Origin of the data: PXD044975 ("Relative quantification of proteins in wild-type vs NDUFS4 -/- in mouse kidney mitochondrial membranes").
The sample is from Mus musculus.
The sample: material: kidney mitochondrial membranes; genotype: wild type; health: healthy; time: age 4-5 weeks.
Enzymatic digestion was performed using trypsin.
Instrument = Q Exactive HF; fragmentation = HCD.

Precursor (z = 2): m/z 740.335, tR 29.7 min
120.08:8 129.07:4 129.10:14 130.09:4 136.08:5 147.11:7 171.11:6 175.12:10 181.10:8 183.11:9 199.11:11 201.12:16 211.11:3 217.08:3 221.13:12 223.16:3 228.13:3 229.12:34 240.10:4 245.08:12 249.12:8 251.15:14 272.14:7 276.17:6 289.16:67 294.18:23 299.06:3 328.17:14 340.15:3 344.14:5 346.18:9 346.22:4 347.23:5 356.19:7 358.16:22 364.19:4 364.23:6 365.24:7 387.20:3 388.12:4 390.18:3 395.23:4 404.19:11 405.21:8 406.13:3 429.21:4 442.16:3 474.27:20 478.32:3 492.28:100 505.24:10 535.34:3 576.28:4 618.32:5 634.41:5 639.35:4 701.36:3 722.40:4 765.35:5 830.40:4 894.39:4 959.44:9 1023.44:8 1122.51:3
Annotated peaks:
m/z 175.12: y1
m/z 289.16: y2
m/z 404.19: y3
m/z 505.24: y4
m/z 618.32: y5
m/z 765.35: y6
m/z 894.39: y7
m/z 1023.44: y8
m/z 1122.51: y9
m/z 229.12: b2
m/z 358.16: b3
m/z 272.14: y2-NH3
m/z 701.36: y6-CH4SO
m/z 830.40: y7-CH4SO
m/z 959.44: y8-CH4SO
m/z 211.11: b2-H2O
m/z 340.15: b3-H2O
m/z 201.12: a2
m/z 344.14: DEV internal
m/z 388.12: EEM(+15.99)-H2O internal
m/z 406.13: EEM(+15.99) internal
Suggested sequence: IDEVEEM(+15.99)LTN(+0.98)NR 0.99
Modified residues: oxidation on M7 and deamidation on N10
Elemental formula: C59H98N16O26S
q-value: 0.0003
From protein: NADH dehydrogenase [ubiquinone] iron-sulfur protein 2, mitochondrial (Ndufs2, Q91WD5)
Position in protein: 255-266
Species: Mus musculus
Order not shown by the fragments: I1-D2